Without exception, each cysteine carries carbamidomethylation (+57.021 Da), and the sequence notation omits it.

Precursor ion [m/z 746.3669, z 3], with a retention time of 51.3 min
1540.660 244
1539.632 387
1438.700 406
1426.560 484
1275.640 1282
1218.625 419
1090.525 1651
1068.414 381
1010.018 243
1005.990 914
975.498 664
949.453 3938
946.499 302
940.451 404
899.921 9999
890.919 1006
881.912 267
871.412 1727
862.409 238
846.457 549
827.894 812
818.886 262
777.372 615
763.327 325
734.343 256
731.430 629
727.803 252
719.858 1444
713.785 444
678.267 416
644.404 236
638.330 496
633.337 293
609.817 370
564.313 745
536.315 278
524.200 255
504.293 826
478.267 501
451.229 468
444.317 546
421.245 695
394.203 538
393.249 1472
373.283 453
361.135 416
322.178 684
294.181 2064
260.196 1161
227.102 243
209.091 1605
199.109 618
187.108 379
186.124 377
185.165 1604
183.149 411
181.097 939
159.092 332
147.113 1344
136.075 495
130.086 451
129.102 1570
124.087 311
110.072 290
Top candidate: EPIVGSTDYGKDEDSAEALLK (confident)
Calculated mass: 2236.0747 Da | Error: +1.9 ppm | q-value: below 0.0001 | Measured neutral mass: 2236.079 Da | Stretches of unproven order: E1-P2, A16-E17
Fragment ions:
1540.660 244 [?]
1539.632 387 [?]
1438.700 406 [y13]
1426.560 484 [?]
1275.640 1282 [y12]
1218.625 419 [y11]
1090.525 1651 [y10]
1068.414 381 [?]
1010.018 243 [?]
1005.990 914 [y19^2]
975.498 664 [y9]
949.453 3938 [y18^2]
946.499 302 [?]
940.451 404 [y18-H2O^2]
899.921 9999 [y17^2]
890.919 1006 [y17-H2O^2]
881.912 267 [?]
871.412 1727 [y16^2]
862.409 238 [y16-H2O^2]
846.457 549 [y8]
827.894 812 [y15^2]
818.886 262 [y15-H2O^2]
777.372 615 [y14^2]
763.327 325 [?]
734.343 256 [?]
731.430 629 [y7]
727.803 252 [?]
719.858 1444 [y13^2]
713.785 444 [?]
678.267 416 [?]
644.404 236 [y6]
638.330 496 [y12^2]
633.337 293 [?]
609.817 370 [y11^2]
564.313 745 [?]
536.315 278 [?]
524.200 255 [?]
504.293 826 [?]
478.267 501 [b5-H2O]
451.229 468 [?]
444.317 546 [y4]
421.245 695 [b4-H2O]
394.203 538 [?]
393.249 1472 [?]
373.283 453 [y3]
361.135 416 [internal GSTD]
322.178 684 [b3-H2O]
294.181 2064 [?]
260.196 1161 [y2]
227.102 243 [b2]
209.091 1605 [b2-H2O]
199.109 618 [a2]
187.108 379 [?]
186.124 377 [internal GK]
185.165 1604 [?]
183.149 411 [?]
181.097 939 [?]
159.092 332 [?]
147.113 1344 [y1]
136.075 495 [Imm-Y]
130.086 451 [y1-NH3]
129.102 1570 [y1-H2O]
124.087 311 [?]
110.072 290 [?]

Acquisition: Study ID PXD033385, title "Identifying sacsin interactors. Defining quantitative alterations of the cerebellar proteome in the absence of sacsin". The study's record names Homo sapiens and Mus musculus. Sample conditions: strain: C57BL/6; material: cerebellum; genotype: Sacs knockout; extract: whole tissue lysate (8 M urea); method: Orbitrap Exploris 480. Proteins were subjected to digestion with trypsin. The fragments were produced by HCD.